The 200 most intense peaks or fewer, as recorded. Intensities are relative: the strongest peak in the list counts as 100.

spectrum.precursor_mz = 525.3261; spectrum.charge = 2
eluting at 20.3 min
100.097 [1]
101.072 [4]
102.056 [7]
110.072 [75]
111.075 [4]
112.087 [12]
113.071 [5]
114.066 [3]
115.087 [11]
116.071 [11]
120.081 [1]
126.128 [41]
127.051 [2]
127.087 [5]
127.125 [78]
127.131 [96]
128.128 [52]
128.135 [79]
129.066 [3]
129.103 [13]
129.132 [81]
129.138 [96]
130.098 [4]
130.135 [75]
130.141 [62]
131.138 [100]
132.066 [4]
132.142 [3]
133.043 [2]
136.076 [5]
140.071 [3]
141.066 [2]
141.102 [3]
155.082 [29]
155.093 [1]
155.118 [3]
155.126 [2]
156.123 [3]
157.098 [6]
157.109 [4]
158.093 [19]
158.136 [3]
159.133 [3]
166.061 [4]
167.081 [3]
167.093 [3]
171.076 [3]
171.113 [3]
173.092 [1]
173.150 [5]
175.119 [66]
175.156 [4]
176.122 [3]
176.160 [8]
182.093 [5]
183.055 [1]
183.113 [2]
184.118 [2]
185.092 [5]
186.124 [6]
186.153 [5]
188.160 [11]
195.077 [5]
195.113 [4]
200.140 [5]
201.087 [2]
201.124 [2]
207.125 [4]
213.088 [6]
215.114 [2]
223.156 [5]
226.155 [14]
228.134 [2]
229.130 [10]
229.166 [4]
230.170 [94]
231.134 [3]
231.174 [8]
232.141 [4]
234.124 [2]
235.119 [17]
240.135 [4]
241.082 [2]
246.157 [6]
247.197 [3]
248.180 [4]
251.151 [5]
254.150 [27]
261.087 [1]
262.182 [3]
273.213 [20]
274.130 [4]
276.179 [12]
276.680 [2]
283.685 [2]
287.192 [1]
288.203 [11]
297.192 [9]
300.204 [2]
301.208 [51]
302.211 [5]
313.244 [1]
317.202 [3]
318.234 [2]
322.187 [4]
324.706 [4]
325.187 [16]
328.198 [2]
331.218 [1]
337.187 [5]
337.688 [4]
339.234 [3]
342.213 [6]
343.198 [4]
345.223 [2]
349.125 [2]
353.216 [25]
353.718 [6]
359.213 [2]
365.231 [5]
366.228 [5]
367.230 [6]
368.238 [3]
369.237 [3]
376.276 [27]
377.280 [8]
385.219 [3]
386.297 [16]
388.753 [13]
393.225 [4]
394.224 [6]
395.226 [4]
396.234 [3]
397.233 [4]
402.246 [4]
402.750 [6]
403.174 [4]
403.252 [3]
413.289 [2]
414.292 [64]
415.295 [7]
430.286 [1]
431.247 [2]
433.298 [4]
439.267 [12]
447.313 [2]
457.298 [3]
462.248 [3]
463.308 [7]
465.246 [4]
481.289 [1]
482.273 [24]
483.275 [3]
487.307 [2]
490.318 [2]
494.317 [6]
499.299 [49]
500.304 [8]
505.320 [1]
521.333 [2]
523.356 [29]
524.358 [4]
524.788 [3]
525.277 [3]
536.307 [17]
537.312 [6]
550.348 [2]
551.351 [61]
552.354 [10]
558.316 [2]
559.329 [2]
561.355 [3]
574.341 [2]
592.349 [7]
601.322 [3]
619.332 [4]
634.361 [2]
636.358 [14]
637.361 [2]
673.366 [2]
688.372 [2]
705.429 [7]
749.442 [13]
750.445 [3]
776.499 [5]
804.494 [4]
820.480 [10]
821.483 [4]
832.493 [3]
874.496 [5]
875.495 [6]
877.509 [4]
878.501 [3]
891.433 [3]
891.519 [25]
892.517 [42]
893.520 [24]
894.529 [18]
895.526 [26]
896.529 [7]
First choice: (+229.16)-ALHPGVAR, 99%
Calculated monoisotopic mass: 1048.6345 Da
Mass error: +3.0 ppm
Explained intensity: 70%
Bond coverage: 7 of 7
Source protein: Retinol dehydrogenase 13 (Rdh13, Q8CEE7)
Position in protein: 227-234
Taxon: Mus musculus
Measured neutral mass: 1048.638 Da
Identified fragments: y1 = 175.119; y2 = 246.157; y3 = 345.223; y4 = 402.246; y5 = 499.299; y6 = 636.358; y7 = 749.442; b1 = 301.208; b2 = 414.292; b3 = 551.351; b4++ = 324.706; b5 = 705.429; b5++ = 353.216; b6 = 804.494; b6++ = 402.750; y1-H2O = 157.109; y1-NH3 = 158.093; y2-NH3 = 229.130; y3-NH3 = 328.198; y4-NH3 = 385.219; y5-NH3 = 482.273; y6-NH3 = 619.332; a1 = 273.213; a2 = 386.297; a3 = 523.356; a6 = 776.499; internal PG-CO = 127.087; internal GV-CO = 129.103; internal PG = 155.082; internal GV = 157.098; internal VA = 171.113; internal HP-CO = 207.125; internal LH-CO = 223.156; internal GVA = 228.134; internal HP = 235.119; internal LH = 251.151; internal PGV = 254.150; internal PGVA = 325.187; imm H = 110.072; imm R-NH3 = 112.087; intact tag = 230.170; tag reporter = 126.128; tag reporter = 127.125; tag reporter = 127.131; tag reporter = 128.128; tag reporter = 128.135; tag reporter = 129.132; tag reporter = 129.138; tag reporter = 130.135; tag reporter = 130.141; tag reporter = 131.138; imm H isotope = 111.075; tag reporter isotope = 132.142; y1 isotope = 176.122; intact tag isotope = 231.174; b1 isotope = 302.211; b5++ isotope = 353.718; b6++ isotope = 403.252; b2 isotope = 415.295; y5-NH3 isotope = 483.275; y5 isotope = 500.304; a3 isotope = 524.358; b3 isotope = 552.354; y6 isotope = 637.361; y7 isotope = 750.445

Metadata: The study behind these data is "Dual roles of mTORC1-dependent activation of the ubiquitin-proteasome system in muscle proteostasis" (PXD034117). Sample from Mus musculus. Conditions of this sample: material: skeletal muscle. Proteins were proteolysed with trypsin. Data acquired on Q Exactive HF.